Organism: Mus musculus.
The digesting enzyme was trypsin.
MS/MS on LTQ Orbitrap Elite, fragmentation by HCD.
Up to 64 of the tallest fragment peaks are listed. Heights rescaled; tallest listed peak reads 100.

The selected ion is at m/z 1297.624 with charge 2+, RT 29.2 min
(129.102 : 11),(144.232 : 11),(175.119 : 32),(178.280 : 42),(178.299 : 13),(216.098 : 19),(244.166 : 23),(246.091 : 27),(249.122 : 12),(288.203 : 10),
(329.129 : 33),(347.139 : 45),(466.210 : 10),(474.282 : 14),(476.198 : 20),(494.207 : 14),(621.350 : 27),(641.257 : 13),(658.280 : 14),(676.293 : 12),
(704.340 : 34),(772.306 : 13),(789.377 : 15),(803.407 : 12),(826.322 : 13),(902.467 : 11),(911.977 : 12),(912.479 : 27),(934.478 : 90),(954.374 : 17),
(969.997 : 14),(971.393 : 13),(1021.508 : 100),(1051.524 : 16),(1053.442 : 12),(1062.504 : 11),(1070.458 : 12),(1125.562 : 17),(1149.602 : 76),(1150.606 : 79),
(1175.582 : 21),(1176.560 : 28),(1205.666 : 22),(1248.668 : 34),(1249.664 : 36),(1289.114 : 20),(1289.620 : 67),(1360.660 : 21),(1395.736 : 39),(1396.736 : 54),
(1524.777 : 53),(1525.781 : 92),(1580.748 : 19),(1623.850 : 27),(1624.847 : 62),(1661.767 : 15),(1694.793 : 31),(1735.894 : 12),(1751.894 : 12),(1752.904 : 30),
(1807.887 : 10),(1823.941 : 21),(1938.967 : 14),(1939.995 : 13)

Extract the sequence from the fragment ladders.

At charge 2+, a precursor m/z of 1297.624 gives a neutral mass of 2593.233 Da.

Beginning at water plus a proton (19.018), read the y ions from the C-terminus:
y1 175.119: +156.101 = R
y2 288.203: +113.084 = L/I
y3 474.282: +186.079 = W
y4 621.350: +147.068 = F
y? 934.478: +313.128 = residues not identified by this step
y? 1021.508: +87.030 = S
y? 1149.602: +128.094 = K
y? 1248.668: +99.066 = V
y? 1395.736: +147.068 = F
y? 1524.777: +129.041 = E
y? 1623.850: +99.073 = V
y? 1751.894: +128.044 = Q
Taking the last y ion from MH+ leaves 842.35 = residues not identified by this step

The b ladder begins at 1.007 (a proton) and is read from the N-terminus:
b2 246.091: +245.084 = possibly M + N (order not shown)
b3 347.139: +101.048 = T
b4 494.207: +147.068 = F
b? 971.393: +477.186 = residues not identified by this step
b? 1070.458: +99.065 = V

Across the two ladders, b 494.207 to the complement of y 1751.894: 349.15 = possibly W + Y (order not shown)

These singly charged ions give only part of the sequence: [gap 245.084]TF[gap 349.15]QVEFVKS[gap 313.128]FWLR. Any L could be I.

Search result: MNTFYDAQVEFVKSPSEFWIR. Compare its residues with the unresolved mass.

MN weighs 245.083, for the gap of 245.084.
YDA weighs 349.127, for the gap of 349.15.
PSE weighs 313.127, for the gap of 313.128.
Total: 2593.231 Da calculated, 2593.233 Da from the precursor.

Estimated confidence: confident
Peak annotations: 175.119 is y1 | 216.098 is internal NT | 246.091 is b2 | 249.122 is internal TF | 288.203 is y2 | 329.129 is b3-H2O | 347.139 is b3 | 466.210 is a4 | 474.282 is y3 | 476.198 is b4-H2O | 494.207 is b4 | 621.350 is y4 | 911.977 is y15 2+ | 934.478 is y7 | 954.374 is b8-NH3 | 971.393 is b8 | 1021.508 is y8 | 1053.442 is b9-NH3 | 1070.458 is b9 | 1149.602 is y9 | 1150.606 is y9 13C | 1248.668 is y10 | 1249.664 is y10 13C | 1289.114 is precursor-NH3 2+ | 1395.736 is y11 | 1396.736 is y11 13C | 1524.777 is y12 | 1525.781 is y12 13C | 1623.850 is y13 | 1751.894 is y14